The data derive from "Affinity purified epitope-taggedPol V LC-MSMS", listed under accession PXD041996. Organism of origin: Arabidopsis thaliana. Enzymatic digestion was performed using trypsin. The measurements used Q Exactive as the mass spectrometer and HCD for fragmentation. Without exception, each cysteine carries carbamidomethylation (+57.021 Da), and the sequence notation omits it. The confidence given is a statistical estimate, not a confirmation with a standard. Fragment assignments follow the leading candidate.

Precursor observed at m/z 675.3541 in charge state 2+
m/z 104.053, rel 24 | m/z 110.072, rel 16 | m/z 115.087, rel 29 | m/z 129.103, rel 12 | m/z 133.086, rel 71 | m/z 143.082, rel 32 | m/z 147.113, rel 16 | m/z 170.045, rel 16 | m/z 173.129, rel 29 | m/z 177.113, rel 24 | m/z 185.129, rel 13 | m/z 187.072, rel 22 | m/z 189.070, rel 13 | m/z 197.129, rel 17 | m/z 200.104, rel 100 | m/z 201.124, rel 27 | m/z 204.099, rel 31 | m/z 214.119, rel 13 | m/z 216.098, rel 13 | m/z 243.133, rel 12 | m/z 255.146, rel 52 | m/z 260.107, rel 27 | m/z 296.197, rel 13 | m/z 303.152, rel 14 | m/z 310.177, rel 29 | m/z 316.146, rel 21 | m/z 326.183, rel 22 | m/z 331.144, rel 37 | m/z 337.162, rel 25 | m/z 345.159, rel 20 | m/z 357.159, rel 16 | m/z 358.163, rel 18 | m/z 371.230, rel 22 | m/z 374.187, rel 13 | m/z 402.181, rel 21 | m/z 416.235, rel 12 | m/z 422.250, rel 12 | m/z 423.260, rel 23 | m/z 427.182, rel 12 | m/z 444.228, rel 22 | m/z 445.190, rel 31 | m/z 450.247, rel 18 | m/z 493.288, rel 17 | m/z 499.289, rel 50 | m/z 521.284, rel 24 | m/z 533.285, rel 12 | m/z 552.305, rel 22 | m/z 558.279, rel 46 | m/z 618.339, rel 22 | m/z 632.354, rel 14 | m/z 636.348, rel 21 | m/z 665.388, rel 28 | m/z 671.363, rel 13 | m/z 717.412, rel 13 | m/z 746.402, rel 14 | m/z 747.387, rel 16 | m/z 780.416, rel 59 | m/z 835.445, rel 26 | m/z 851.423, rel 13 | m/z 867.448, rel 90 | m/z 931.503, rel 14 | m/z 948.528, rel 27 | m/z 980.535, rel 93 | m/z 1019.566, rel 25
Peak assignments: 204.10 [y_2 +NA] | 499.29 [y_5 +PVV] | 636.35 [y_6 +H] | 835.45 [y_8 +AQ] | 948.53 [y_9 +L] | 1019.57 [y_10 +A] | 143.08 [b_2 +AA] | 200.10 [b_3 +G] | 331.14 [b_4 +M] | 402.18 [b_5 +A] | 851.42 [b_9] | 187.07 [y_2-NH3] | 747.39 [y_7-NH3] | 931.50 [y_9-NH3] | 115.09 [a_2] | 374.19 [a_5] | 260.11 [int. AGM] | 296.20 [int. PVV] | 337.16 [int. AQH] | 450.25 [int. LAQH] | 104.05 [imm(M)] | 110.07 [imm(H)]
Sequences that fit:
1. AAGMALAQHPVVNA - confident
Modified residues: none
Molecular formula: C58H96N18O17S
Monoisotopic mass: 1348.6922 Da
Precursor mass error: +1.1 ppm
Intensity explained: 36%
Bond coverage: 8 of 13
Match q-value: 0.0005
Peptide ends: one end was not made by the enzyme